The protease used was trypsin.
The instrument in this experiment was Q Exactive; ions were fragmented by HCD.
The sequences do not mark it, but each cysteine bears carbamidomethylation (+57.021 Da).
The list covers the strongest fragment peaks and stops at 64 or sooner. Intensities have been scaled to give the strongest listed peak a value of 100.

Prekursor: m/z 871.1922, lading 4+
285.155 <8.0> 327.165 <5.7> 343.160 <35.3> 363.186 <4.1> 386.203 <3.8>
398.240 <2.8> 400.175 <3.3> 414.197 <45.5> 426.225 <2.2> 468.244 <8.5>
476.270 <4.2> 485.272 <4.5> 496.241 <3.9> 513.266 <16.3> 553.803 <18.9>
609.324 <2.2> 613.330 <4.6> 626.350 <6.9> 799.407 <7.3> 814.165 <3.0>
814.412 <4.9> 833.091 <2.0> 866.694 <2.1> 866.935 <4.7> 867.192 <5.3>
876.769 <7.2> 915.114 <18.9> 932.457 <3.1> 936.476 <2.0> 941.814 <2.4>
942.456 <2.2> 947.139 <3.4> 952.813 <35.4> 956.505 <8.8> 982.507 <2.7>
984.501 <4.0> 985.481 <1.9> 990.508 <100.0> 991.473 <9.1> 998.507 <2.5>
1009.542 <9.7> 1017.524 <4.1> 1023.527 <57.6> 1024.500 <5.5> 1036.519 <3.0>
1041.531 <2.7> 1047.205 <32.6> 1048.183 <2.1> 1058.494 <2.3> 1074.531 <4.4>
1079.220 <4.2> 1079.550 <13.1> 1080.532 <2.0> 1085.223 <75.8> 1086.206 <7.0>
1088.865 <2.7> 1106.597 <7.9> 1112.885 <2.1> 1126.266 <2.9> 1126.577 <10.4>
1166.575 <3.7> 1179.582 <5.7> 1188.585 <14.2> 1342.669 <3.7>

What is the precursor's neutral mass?
3480.740 Da [(m/z − 1.00728) × 4].

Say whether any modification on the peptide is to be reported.
No reportable modification.

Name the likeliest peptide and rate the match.
  DINAVLIDMERQGDVYRQGTTPPIWHLTDK 99%

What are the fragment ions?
{"285.16": "int(NAV)", "343.16": "b3", "363.19": "y3", "386.20": "a4", "398.24": "int(INAV)", "414.20": "b4", "476.27": "y4", "485.27": "a5", "496.24": "b5-NH3", "513.27": "b5", "553.80": "y9++", "609.32": "b6-NH3", "613.33": "y5", "626.35": "b6", "799.41": "y6", "814.17": "y28++++", "814.41": "y28++++ 13C", "833.09": "y21+++", "866.69": "precursor-H2O++++", "866.94": "precursor-NH3++++", "867.19": "precursor-NH3++++ 13C", "876.77": "y22+++", "915.11": "y23+++", "952.81": "y24+++", "956.51": "y16++", "990.51": "y25+++", "1009.54": "y8", "1023.53": "y26+++", "1047.21": "y27+++", "1085.22": "y28+++", "1106.60": "y9", "1179.58": "b21-H2O++", "1188.59": "b21++"}